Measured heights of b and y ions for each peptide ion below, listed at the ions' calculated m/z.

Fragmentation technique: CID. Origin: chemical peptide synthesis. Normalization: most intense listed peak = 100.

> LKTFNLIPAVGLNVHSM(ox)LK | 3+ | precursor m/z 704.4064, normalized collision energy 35
935.5164, 100 = y17^2+
641.3528, 88 = y12^2+
1281.6984, 53 = y12
830.5134, 39 = b7
490.3024, 34 = b4
631.3232, 34 = y5
884.9926, 31 = y16^2+
926.5111, 30 = b17^2+
1014.5401, 27 = y9
844.4346, 25 = y7
697.8948, 18 = y13^2+
494.2643, 17 = y4
507.7737, 17 = y9^2+
691.4138, 17 = b13^2+
242.1863, 15 = b2
811.4584, 14 = y15^2+
957.5186, 14 = y8
557.3079, 13 = y10^2+
998.6033, 13 = b9
730.3916, 12 = y6
809.4774, 12 = b15^2+
1097.6718, 12 = b10
604.3453, 10 = b5
927.5662, 10 = b8
999.5639, 8 = y18^2+
1154.6932, 8 = b11
717.4294, 7 = b6
754.4369, 7 = y14^2+
634.3923, 6 = b12^2+
983.0532, 6 = b18^2+
343.2340, 5 = b3
359.2183, 5 = b6^2+
422.7209, 5 = y7^2+
479.2629, 5 = y8^2+
740.9479, 5 = b14^2+
852.9934, 5 = b16^2+
316.1653, 4 = y5^2+
407.2323, 4 = y3
499.8053, 4 = b9^2+
1113.6085, 4 = y10
260.1969, 3 = y2
549.3395, 3 = b10^2+
577.8502, 3 = b11^2+
592.8264, 3 = y11^2+
365.6995, 2 = y6^2+
464.2867, 2 = b8^2+
1184.6456, 2 = y11
1267.7772, 2 = b12
415.7604, 1 = b7^2+

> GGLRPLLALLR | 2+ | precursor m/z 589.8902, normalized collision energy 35
795.5451, 100 = y7
1004.6615, 33 = b10
891.5775, 29 = b9
384.2354, 22 = b4
778.4934, 21 = b8
472.3242, 7 = y4
707.4563, 7 = b7
175.1190, 6 = y1
446.2924, 5 = b9^2+
389.7503, 4 = b8^2+
228.1343, 3 = b3
398.2762, 3 = y7^2+
401.2871, 3 = y3
476.3268, 3 = y8^2+
532.8688, 3 = y9^2+
585.4083, 3 = y5
698.4923, 3 = y6
288.2030, 2 = y2
502.8344, 2 = b10^2+
561.3795, 2 = y10^2+

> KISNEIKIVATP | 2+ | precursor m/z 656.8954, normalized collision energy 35
599.3637, 100 = b11^2+
685.3879, 30 = b6
513.3213, 29 = b9^2+
1096.6725, 13 = b10
1025.6354, 8 = b9
572.3038, 6 = b5
548.8398, 5 = b10^2+
926.5670, 5 = b8
1197.7201, 5 = b11
217.1183, 4 = y2
536.3058, 4 = y10^2+
813.4828, 4 = b7
1071.6045, 4 = y10
443.2613, 3 = b4
741.4869, 3 = y7
870.5295, 3 = y8
329.2183, 2 = b3
628.4028, 2 = y6
1184.6885, 2 = y11
242.1863, 1 = b2
288.1554, 1 = y3
500.3079, 1 = y5

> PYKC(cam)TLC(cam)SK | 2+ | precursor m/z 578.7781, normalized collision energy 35
768.3379, 100 = y6
896.4329, 80 = y7
530.2517, 52 = y8^2+
448.7201, 38 = y7^2+
1010.4434, 24 = b8
261.1234, 23 = b2
608.3073, 22 = y5
389.2183, 16 = b3
394.1755, 15 = y3
763.3807, 15 = b6
1059.4962, 14 = y8
507.2596, 13 = y4
549.2490, 13 = b4
923.4114, 11 = b7
505.7253, 10 = b8^2+
234.1448, 7 = y2
650.2966, 5 = b5
254.1334, 2 = y4^2+
275.1281, 2 = b4^2+
384.6726, 2 = y6^2+
462.2093, 2 = b7^2+

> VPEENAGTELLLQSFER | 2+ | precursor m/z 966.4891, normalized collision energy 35
916.9549, 100 = y16^2+
1292.6844, 98 = y11
779.4046, 80 = y6
892.4887, 69 = y7
666.3206, 53 = y5
1005.5728, 50 = y8
1363.7216, 46 = y12
538.2620, 40 = y4
1134.6154, 37 = y9
1477.7645, 29 = y13
1235.6631, 26 = y10
1153.5735, 22 = b11
1394.7162, 17 = b13
927.4054, 16 = b9
1606.8071, 16 = y14
1040.4895, 15 = b10
1266.6576, 14 = b12
1735.8497, 13 = y15
640.2937, 11 = b6
569.2566, 10 = b5
868.4285, 10 = y15^2+
682.3644, 8 = y12^2+
798.3629, 8 = b8
455.2137, 7 = b4
1757.8593, 7 = b16
451.2299, 6 = y3
803.9072, 5 = y14^2+
697.3151, 4 = b7
739.3859, 4 = y13^2+
326.1711, 3 = b3
646.8459, 3 = y11^2+
1481.7482, 3 = b14
1628.8167, 3 = b15
567.8113, 2 = y9^2+
618.3351, 2 = y10^2+
304.1616, 1 = y2
503.2900, 1 = y8^2+
1832.9025, 1 = y16

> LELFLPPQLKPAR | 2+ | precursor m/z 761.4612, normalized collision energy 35
906.5519, 100 = y8
453.7796, 15 = y8^2+
640.3979, 15 = y11^2+
503.2864, 11 = b4
1019.6360, 11 = y9
356.2180, 6 = b3
616.3705, 6 = b5
809.4992, 6 = y7
510.3217, 4 = y9^2+
1166.7045, 4 = y10
243.1339, 3 = b2
343.2088, 3 = y3
583.8558, 3 = y10^2+
584.3879, 3 = y5
704.9192, 3 = y12^2+
471.3038, 2 = y4
712.4464, 2 = y6
713.4232, 2 = b6
810.4760, 2 = b7
1051.6187, 2 = b9
1179.7136, 1 = b10
1279.7885, 1 = y11

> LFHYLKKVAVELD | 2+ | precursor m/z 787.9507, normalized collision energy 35
721.4319, 100 = b12^2+
664.8899, 83 = b11^2+
657.8745, 57 = y11^2+
600.3686, 43 = b10^2+
1199.7300, 42 = b10
398.2187, 40 = b3
674.3661, 39 = b5
773.4404, 35 = y7
731.4086, 30 = y12^2+
561.2820, 24 = b4
1100.6615, 24 = b9
901.5353, 23 = y8
1014.6194, 22 = y9
1177.6827, 21 = y10
1029.6244, 20 = b8
930.5560, 15 = b7
802.4610, 13 = b6
645.3454, 9 = y6
546.2770, 7 = y5
589.3450, 6 = y10^2+
1314.7416, 6 = y11
247.1288, 5 = y2
376.1714, 5 = y3
515.3159, 5 = b8^2+
550.8344, 4 = b9^2+
1328.7725, 4 = b11
475.2399, 3 = y4
507.8133, 3 = y9^2+
387.2238, 2 = y7^2+
261.1598, 1 = b2

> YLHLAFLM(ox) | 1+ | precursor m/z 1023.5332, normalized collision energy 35
858.4872, 100 = b7
745.4032, 63 = b6
598.3348, 29 = b5
747.3858, 20 = y6
527.2977, 12 = b4
414.2136, 10 = b3
610.3269, 5 = y5
497.2428, 2 = y4
426.2057, 1 = y3
860.4698, 1 = y7

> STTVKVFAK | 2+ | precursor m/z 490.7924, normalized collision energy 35
396.7525, 100 = y7^2+
464.2867, 80 = y4
792.4978, 57 = y7
592.3817, 56 = y5
691.4501, 47 = y6
447.2764, 26 = y8^2+
365.2183, 17 = y3
834.4720, 17 = b8
189.0870, 9 = b2
616.3665, 9 = b6
763.4349, 9 = b7
218.1499, 7 = y2
147.1128, 5 = y1
290.1347, 3 = b3
389.2031, 3 = b4
296.6945, 2 = y5^2+
346.2287, 2 = y6^2+
517.2980, 2 = b5

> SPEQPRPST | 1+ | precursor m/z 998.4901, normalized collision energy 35
685.3628, 100 = y6
695.3471, 72 = b6
814.4053, 42 = y7
557.3042, 41 = y5
879.4319, 24 = b8
442.1932, 16 = b4
460.2514, 8 = y4
911.4581, 8 = y8
304.1503, 7 = y3
539.2460, 4 = b5